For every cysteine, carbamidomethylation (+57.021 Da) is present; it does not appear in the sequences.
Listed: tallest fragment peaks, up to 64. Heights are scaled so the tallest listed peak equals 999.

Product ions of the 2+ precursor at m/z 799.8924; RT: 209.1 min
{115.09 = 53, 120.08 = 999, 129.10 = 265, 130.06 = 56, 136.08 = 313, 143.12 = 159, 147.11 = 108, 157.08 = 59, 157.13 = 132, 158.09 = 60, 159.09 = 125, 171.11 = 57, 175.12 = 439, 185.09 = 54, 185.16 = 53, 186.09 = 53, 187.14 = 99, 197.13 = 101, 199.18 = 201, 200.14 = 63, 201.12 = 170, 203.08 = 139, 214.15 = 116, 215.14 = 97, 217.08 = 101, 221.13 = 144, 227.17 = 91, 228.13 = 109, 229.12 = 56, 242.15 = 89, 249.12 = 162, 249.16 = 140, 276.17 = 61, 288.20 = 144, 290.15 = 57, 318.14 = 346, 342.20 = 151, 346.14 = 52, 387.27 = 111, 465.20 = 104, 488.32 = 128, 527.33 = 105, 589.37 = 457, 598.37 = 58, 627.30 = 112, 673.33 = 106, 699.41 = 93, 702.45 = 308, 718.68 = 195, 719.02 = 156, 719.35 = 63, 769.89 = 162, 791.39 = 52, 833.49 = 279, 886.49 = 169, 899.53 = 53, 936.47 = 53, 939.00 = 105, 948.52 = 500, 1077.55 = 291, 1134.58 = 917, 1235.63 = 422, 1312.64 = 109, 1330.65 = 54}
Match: TS[+27.9949]FTGEDMLTTVLR [toss-up] / [+27.9949]-TSFTGEDMLTTVLR [long shot] / T[+27.9949]SFTGEDMLTTVLR [long shot]
The peaks do not settle the modification site.
What each peak is (best match):
120.08  Imm-F
158.09  y1-NH3
175.12  y1
187.14  int(LT-CO)
197.13  int(LT-H2O)
201.12  int(TV)
215.14  int(LT)
217.08  b2
221.13  int(FT-CO)
249.12  int(FT)
288.20  y2
346.14  b3-H2O
387.27  y3
465.20  b4
488.32  y4
589.37  y5
702.45  y6
833.49  y7
948.52  y8
1077.55  y9
1134.58  y10
1235.63  y11

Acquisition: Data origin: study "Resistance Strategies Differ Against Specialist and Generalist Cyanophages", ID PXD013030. Sample conditions: organism: Synechococcus; treatment: cyanophage infection. Enzyme used for proteolysis: trypsin. Instrument: Q Exactive; fragmentation: HCD.